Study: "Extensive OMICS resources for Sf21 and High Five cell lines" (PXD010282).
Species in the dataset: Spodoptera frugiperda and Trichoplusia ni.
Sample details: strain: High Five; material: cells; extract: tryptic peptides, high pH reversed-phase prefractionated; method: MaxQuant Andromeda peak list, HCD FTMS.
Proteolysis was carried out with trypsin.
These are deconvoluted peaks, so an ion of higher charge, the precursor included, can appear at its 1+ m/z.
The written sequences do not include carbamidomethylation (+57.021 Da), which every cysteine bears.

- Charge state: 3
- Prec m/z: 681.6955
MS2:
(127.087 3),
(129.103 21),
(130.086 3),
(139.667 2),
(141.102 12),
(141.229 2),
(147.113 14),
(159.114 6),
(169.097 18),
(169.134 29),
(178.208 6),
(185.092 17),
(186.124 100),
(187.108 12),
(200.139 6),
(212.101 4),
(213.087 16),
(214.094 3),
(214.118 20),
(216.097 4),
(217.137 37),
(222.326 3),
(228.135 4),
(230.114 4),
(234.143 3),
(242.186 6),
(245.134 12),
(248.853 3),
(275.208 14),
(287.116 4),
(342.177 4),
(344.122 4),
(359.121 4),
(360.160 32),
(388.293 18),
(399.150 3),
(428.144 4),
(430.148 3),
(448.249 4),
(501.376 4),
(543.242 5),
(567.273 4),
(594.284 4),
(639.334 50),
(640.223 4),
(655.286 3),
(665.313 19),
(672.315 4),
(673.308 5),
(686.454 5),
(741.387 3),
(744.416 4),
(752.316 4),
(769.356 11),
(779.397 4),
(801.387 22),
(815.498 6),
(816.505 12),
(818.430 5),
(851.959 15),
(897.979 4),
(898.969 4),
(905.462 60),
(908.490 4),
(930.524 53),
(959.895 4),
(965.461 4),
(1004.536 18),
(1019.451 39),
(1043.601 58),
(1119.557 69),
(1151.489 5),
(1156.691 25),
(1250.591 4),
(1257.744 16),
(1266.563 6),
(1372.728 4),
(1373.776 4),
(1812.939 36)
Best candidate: NVQTNNDTLLDENAILKK - confident, 99%
PTMs: none
Monoisotopic mass: 2042.0644 Da
Error: +0.1 ppm
Matched intensity: 38%
Backbone bonds with an ion: 12 of 17
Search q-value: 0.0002
Protein: CAP-Gly domain-containing linker protein 1-like isoform X1 (LOC113491690, A0A7E5V8H7)
Location: 1080-1097
Taxon: Trichoplusia ni
Order taken from the database: N1-V2, T4-D7, N13-A14
Peak labels: 129.103 = y1-H2O, 130.086 = y1-NH3, 147.113 = y1, 186.124 = a2, 214.118 = b2, 275.208 = y2, 342.177 = b3, 344.122 = internal NND, 359.121 = internal DEN, 388.293 = y3, 501.376 = y4, 686.454 = y6, 815.498 = y7, 930.524 = y8, 1043.601 = y9, 1156.691 = y10, 1257.744 = y11, 1812.939 = y16-NH3